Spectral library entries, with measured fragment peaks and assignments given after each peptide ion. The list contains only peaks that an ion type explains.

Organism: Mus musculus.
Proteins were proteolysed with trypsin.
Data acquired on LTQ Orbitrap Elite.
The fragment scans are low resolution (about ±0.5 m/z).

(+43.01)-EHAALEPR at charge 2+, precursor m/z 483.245
158.2 85 y1-NH3
175.1 185 y1
254.3 46 y2-H2O
272.2 999 y2
310.1 337 b2
353.2 46 a3
381.1 265 b3
383.3 40 y3-H2O
397.2 221 y7++
401.2 222 y3
473.9 772 precursor-H2O++
514.3 224 y4
565.4 123 b5
585.4 416 y5
656.4 419 y6
694.3 382 b6
Reliability: high, 90%